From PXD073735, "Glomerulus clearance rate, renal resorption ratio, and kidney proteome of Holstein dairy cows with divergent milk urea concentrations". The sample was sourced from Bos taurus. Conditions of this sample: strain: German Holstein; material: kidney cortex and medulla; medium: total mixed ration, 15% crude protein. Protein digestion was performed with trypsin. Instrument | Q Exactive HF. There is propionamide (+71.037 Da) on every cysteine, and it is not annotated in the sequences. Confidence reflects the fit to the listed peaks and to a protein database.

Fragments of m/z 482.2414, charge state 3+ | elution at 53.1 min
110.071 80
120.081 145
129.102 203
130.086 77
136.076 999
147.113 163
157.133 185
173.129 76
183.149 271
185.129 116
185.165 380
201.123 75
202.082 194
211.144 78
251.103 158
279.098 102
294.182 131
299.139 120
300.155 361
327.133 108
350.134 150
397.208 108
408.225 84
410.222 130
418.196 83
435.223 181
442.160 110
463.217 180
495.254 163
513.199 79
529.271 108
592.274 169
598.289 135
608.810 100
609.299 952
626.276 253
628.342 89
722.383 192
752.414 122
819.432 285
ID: LADYYPINSNFK (confidence 99%)
Mods: none; Calculated mass: 1443.7034 Da; Precursor mass error: -0.7 ppm; Bonds covered: 10 of 11; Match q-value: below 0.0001; Protein match: Electrogenic sodium bicarbonate cotransporter 1 (SLC4A4, Q9GL77); Location: 607-618; Taxon: Bos taurus; Order taken from the database: L1-A2
Assigned peaks:
ion	m/z
Imm-F	120.081
y1-H2O	129.102
y1-NH3	130.086
Imm-Y	136.076
y1	147.113
a2	157.133
internal PI-CO	183.149
b2	185.129
internal NS	202.082
internal PI	211.144
internal DY-CO	251.103
internal DY	279.098
y2	294.182
internal YY-CO	299.139
b3	300.155
internal YY	327.133
internal ADY	350.134
y3	408.225
y7++	410.222
a4	435.223
internal DYY	442.160
b4	463.217
y4	495.254
internal ADYY	513.199
y5-NH3	592.274
a5	598.289
y5	609.299
b5	626.276
y6	722.383
y7	819.432